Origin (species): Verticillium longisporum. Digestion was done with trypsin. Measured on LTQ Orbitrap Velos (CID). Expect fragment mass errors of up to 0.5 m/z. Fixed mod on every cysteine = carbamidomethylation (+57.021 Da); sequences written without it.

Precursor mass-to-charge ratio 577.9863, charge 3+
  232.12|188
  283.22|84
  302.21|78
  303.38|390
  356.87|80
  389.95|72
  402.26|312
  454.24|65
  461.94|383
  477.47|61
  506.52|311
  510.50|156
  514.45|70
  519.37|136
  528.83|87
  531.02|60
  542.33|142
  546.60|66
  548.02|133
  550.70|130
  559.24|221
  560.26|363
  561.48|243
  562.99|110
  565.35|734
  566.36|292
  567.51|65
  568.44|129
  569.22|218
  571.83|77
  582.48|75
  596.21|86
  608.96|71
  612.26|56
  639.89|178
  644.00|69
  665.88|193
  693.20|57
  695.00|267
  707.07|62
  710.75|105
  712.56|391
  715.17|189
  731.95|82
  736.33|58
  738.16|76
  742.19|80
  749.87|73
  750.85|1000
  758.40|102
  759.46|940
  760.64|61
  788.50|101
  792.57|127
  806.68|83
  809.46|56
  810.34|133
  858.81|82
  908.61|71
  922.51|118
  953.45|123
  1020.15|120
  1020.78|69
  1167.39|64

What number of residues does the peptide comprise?
A total of 17 residues.

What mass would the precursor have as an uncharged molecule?
First m/z − 1.00728, then × 3: 1730.937 Da.

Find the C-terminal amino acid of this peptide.
It is arginine (R).

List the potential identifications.
TLPAAGALDPLFYVAGR
Reliability: confident, 99%

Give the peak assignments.
232.12 [y2], 283.22 [y5 2+], 303.38 [y3], 356.87 [y6 2+], 402.26 [y4], 461.94 [y8 2+], 510.50 [y9-H2O 2+ or b11 2+], 519.37 [y9 2+], 565.35 [y5], 566.36 [y5 isotope], 582.48 [b7], 639.89 [y12 2+], 665.88 [b13 2+], 710.75 [y14 2+], 712.56 [y6], 750.85 [b15 2+], 759.46 [y15 2+], 810.34 [b9], 922.51 [y8], 1020.78 [b11]

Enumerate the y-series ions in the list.
y2, y3, y4, y5, y6, y8, y9, y12, y14 and y15.